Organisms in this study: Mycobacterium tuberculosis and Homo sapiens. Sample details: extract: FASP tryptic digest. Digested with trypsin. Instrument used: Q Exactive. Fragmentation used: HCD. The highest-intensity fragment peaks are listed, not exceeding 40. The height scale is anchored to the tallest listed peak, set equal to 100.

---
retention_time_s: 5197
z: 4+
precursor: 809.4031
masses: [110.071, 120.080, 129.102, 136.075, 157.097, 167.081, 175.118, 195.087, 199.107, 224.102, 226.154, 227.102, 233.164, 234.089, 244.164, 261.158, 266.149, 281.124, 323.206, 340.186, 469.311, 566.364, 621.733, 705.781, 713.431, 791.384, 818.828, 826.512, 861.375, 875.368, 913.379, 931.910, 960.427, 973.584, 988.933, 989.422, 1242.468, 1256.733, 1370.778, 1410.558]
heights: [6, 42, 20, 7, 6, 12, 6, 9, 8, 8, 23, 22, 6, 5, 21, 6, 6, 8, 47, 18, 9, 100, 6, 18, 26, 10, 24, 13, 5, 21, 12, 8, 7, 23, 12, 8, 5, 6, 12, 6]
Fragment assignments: 244.164 (y2 +PK) | 469.311 (y4 +PK) | 566.364 (y5 +P) | 713.431 (y6 +F) | 826.512 (y7 +L) | 973.584 (y8 +F) | 1256.733 (y11 +PSV) | 1370.778 (y13 +GG) | 129.102 (y1-H2O) | 226.154 (y2-H2O) | 234.089 (a2) | 199.107 (PE-CO internal) | 227.102 (PE internal) | 233.164 (FL-CO internal) | 261.158 (FL internal) | 266.149 (PAP internal) | 323.206 (PPK internal) | 340.186 (PEL internal) | 110.071 (immonium H) | 120.080 (immonium F)
Sequence: SC[Propionamide]DKTHTCPPCPAPELLGGPSVFLFPPKPK (30%)
Measured neutral mass: 3233.583 Da